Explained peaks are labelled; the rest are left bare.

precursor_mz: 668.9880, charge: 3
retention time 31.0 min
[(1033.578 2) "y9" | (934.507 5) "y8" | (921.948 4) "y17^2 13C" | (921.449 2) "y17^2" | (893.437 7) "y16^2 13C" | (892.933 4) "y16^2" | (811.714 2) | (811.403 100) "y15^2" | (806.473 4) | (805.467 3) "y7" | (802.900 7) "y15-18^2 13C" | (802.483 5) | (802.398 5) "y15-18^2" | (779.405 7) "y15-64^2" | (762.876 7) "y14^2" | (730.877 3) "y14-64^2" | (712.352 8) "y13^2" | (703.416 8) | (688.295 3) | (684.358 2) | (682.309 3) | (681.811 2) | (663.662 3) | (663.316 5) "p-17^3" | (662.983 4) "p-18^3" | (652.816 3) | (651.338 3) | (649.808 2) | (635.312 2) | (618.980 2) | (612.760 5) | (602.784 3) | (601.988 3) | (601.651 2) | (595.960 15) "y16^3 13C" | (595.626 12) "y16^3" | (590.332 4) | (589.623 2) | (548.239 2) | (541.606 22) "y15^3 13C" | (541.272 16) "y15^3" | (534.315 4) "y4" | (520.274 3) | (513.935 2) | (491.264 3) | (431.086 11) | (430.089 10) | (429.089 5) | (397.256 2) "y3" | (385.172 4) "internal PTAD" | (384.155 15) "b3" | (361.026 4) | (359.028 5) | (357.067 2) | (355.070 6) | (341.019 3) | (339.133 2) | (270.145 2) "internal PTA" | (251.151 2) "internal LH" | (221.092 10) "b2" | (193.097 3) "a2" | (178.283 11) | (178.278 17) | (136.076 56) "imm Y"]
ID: YGYPTADGM[Oxidation]VESALHHIK
Certainty: high
Modifications: oxidation on M9; Molecular formula: C89H133N23O28S; Mass error: +0.5 ppm; Matched intensity: 69%; Cleavages seen: 10 of 17; Measured neutral mass: 2003.942 Da; Stretches of unproven order: A6-M9, S12-L14, H16-K18

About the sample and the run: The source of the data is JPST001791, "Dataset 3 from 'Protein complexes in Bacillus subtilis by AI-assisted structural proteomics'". The sample under study is from Bacillus subtilis subsp. subtilis str. 168. The sample: strain: 168; material: cells, soluble proteome; treatment: in-cell crosslinking with DSSO; extract: crosslinked peptides enriched by cation exchange and size exclusion chromatography. Enzymatic digestion was performed using trypsin. The instrument used was Orbitrap Fusion Lumos.